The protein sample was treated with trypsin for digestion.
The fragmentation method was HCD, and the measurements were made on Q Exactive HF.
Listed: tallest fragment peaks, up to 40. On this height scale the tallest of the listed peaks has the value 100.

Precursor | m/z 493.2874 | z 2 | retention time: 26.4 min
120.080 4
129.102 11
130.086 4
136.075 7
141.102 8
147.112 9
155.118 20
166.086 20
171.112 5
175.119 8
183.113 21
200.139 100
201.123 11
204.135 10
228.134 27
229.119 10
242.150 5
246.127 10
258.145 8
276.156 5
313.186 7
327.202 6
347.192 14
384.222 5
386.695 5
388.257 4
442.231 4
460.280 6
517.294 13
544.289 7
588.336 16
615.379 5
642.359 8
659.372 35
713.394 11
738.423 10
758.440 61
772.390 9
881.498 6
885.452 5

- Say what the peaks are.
  y1-H2O	129.102
y1-NH3	130.086
y1	147.112
int VA	171.112
a2	200.139
b2	228.134
int VAA	242.150
y2-H2O	258.145
y2	276.156
int AAGL	313.186
b3	327.202
y3	347.192
y4	460.280
y5	517.294
y6	588.336
y7	659.372
y8	758.440

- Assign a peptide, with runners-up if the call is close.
  NIVAAGLAEK (0.99)